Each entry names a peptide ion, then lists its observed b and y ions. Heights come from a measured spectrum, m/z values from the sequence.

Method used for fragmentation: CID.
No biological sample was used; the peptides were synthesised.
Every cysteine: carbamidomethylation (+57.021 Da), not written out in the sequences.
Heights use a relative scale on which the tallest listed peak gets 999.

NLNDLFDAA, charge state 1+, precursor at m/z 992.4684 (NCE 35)
<peaks>
457.204:53 b4
536.271:70 y5
570.288:280 b5
651.298:53 y6
717.357:456 b6
765.341:105 y7
832.384:614 b7
878.425:35 y8
903.421:999 b8
</peaks>

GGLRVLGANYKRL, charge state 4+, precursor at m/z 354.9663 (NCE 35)
<peaks>
115.050:20 b2
132.102:10 y1
192.621:20 b4(2+)
208.653:20 y3(2+)
228.134:130 b3
242.156:100 b5(2+)
274.492:40 y7(3+)
290.184:30 y4(2+)
298.698:220 b6(2+)
312.187:110 y8(3+)
327.208:130 b7(2+)
347.206:60 y5(2+)
382.724:10 y6(2+)
384.235:50 b4
397.244:140 y10(3+)
411.235:769 y7(2+)
416.298:40 y3
429.254:20 b12(3+)
434.938:999 y11(3+)
453.945:130 y12(3+)
467.777:260 y8(2+)
483.304:60 b5
517.311:20 y9(2+)
</peaks>

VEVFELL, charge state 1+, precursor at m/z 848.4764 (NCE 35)
<peaks>
328.187:30 b3
475.255:40 b4
521.297:50 y4
604.298:200 b5
620.365:50 y5
717.382:999 b6
</peaks>

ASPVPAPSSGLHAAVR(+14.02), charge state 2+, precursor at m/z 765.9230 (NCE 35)
<peaks>
355.198:50 b4
430.277:10 y4
504.783:220 y10(2+)
523.287:40 b6
540.301:30 y11(2+)
551.288:10 b12(2+)
567.336:20 y5
588.828:999 y12(2+)
686.888:290 y14(2+)
707.372:10 b8
730.404:30 y15(2+)
737.442:40 y7
824.474:10 y8
911.506:10 y9
1008.559:190 y10
1079.596:20 y11
1176.648:470 y12
1342.711:20 b15
</peaks>

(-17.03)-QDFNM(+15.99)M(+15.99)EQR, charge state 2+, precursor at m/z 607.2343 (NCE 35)
<peaks>
175.119:130 y1
227.066:90 b2
303.178:420 y2
363.649:50 y5(2+)
374.135:60 b3
420.671:999 y6(2+)
432.220:490 y3
488.178:210 b4
494.205:679 y7(2+)
579.255:949 y4
635.213:919 b5
726.291:629 y5
782.248:390 b6
840.334:120 y6
911.291:360 b7
987.402:20 y7
1039.350:400 b8
</peaks>